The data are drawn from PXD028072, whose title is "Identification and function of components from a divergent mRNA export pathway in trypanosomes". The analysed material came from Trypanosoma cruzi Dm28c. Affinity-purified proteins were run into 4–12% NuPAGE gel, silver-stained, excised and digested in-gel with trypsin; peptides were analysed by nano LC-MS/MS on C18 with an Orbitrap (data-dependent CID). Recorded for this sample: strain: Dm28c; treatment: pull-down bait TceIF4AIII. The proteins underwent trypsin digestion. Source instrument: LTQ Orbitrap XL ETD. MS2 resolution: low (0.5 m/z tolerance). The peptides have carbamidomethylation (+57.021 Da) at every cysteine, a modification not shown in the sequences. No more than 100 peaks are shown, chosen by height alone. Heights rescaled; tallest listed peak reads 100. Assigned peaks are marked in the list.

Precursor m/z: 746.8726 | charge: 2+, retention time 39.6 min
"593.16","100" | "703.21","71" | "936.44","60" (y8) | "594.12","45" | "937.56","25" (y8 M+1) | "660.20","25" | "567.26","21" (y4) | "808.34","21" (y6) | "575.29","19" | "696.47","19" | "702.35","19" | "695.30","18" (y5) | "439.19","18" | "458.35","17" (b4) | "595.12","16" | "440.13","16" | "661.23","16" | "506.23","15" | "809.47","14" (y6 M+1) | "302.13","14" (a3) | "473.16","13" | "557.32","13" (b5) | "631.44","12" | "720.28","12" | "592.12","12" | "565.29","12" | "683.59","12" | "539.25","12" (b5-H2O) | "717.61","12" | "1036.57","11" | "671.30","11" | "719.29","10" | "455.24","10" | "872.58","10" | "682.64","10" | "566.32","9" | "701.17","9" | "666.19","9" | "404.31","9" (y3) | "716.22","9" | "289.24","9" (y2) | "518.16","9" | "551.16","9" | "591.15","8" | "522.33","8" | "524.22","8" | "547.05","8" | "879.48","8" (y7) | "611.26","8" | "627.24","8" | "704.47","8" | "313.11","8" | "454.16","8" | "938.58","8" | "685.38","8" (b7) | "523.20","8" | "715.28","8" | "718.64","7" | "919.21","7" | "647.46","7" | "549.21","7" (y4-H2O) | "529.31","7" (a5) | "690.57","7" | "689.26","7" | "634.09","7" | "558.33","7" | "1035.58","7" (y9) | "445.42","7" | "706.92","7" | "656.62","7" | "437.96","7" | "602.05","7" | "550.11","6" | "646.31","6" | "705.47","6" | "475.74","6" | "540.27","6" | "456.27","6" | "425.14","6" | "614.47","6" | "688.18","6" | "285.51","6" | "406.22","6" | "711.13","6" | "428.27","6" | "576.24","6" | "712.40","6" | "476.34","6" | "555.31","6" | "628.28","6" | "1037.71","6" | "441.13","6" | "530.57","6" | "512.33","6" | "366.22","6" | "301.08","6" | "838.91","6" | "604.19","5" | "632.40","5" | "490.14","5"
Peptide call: LTDQVGALQYDNR
Confidence in the match: 99%
PTMs: none; Molecular formula: C63H101N19O23; Precursor error: -0.8 ppm; Explained intensity: 23%; Source protein: C2 domain-containing protein (TCDM_11424, V5B4V3); Position in protein: 603-615; Protein's organism: Trypanosoma cruzi; Measured neutral mass: 1491.731 Da; Order taken from the database: L1-Q4, N12-R13